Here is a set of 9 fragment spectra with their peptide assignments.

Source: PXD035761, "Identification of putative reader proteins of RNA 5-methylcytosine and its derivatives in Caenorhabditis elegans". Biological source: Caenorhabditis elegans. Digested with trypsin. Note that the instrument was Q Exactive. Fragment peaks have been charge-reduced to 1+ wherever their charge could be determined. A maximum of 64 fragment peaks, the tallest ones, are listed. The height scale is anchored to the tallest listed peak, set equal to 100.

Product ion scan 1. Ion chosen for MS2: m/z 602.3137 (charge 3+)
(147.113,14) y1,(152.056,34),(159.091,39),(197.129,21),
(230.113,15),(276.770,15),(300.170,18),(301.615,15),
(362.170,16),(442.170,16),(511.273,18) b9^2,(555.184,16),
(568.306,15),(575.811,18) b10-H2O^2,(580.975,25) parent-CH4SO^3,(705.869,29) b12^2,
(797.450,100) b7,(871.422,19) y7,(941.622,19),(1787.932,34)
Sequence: EIGRDLLHSFLEM[Oxidation]TK - fairly confident, 90%
Elemental formula: C79H129N21O25S; Error: +0.2 ppm

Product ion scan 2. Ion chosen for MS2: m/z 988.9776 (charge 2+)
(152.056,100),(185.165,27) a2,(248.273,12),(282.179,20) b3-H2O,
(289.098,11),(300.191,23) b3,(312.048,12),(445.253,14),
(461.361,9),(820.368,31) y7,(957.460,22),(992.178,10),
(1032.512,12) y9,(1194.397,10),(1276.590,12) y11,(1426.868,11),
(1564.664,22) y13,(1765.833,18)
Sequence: VLSLC[Carbamidomethyl]QDELVESQEEAK - fairly confident, 90%
Elemental formula: C82H137N21O33S; Error: -0.1 ppm

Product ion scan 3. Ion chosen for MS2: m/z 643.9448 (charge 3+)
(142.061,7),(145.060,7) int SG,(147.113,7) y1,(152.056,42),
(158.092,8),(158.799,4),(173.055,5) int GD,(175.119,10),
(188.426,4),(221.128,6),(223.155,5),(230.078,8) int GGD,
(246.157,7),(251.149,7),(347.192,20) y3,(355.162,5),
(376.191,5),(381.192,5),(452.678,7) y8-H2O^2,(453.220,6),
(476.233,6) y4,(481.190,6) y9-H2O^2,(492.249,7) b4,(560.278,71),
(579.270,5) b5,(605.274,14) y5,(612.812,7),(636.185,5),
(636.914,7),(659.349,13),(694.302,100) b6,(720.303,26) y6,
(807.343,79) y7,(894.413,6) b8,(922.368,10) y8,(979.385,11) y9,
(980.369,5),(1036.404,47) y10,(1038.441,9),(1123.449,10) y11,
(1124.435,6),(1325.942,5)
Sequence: KSEFSDLSGGDSDEEAEK - confident, 99%
Elemental formula: C78H120N20O37; Error: +0.1 ppm

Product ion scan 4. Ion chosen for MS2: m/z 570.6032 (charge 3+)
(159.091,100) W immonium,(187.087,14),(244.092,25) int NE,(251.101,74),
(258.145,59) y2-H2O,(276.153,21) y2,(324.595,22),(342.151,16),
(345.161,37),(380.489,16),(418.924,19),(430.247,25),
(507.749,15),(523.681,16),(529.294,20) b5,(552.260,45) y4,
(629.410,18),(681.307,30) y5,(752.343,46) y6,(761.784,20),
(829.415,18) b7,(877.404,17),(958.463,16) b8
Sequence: GMRIAWNEAEFEEK - fairly confident, 90%
Elemental formula: C75H112N20O24S; Error: -0.1 ppm

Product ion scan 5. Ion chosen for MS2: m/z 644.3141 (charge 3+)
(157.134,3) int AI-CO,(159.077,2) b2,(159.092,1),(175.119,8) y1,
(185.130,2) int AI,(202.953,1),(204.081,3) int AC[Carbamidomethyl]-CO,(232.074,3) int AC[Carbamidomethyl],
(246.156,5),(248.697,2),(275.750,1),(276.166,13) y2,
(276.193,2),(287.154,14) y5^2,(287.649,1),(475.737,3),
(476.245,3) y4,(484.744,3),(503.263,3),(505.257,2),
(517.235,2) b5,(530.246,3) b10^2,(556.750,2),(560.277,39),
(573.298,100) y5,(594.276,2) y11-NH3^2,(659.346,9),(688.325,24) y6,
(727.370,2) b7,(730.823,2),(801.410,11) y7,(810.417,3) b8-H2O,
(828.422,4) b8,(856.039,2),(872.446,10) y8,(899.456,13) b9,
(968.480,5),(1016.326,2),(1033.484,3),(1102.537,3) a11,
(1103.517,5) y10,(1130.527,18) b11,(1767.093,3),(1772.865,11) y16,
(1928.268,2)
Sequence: ASSDRPLTAC[Carbamidomethyl]AIDPAETR - confident, 99%
Elemental formula: C78H131N25O30S; Error: -0.5 ppm

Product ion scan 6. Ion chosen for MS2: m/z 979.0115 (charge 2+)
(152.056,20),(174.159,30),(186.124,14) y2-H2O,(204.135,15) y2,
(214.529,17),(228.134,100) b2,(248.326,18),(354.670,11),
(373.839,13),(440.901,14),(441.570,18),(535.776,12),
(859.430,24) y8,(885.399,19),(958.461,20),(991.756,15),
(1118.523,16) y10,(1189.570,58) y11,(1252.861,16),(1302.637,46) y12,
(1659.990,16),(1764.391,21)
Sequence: INISQVIAC[Carbamidomethyl]VGQQNVEGK - fairly confident, 90%
Elemental formula: C82H141N25O28S; Error: -0.7 ppm

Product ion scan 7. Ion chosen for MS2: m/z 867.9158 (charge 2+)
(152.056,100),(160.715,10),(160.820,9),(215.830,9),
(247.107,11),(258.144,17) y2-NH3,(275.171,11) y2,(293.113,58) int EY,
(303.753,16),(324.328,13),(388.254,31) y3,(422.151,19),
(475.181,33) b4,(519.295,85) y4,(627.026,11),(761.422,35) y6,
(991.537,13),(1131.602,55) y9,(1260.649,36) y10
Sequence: [Gln->pyro-Glu]-QAEYEEQIEIMLQK - fairly confident, 90%
Elemental formula: C76H119N17O27S; Error: -0.7 ppm

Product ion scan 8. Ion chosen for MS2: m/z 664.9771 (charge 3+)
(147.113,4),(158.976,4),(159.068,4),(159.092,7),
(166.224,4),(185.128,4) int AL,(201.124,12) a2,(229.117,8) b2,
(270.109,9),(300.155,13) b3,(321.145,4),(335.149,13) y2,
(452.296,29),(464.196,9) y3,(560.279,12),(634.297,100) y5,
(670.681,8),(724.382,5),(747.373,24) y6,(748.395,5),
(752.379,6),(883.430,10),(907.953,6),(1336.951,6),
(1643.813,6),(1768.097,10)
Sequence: IDALSDESATNEIGIEC[Carbamidomethyl]R - fairly confident, 90%
Elemental formula: C80H133N23O34S; Error: -0.6 ppm

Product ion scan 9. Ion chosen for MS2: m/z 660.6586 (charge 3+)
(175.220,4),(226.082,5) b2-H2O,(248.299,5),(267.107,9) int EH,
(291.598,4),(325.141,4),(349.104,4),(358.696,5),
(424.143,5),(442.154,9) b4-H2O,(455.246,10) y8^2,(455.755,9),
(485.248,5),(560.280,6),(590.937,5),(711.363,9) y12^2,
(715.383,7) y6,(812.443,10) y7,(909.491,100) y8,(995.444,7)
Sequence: ENTDVFVEHPPPWSAVR - fairly confident, 90%
Elemental formula: C90H130N24O27; Error: +0.1 ppm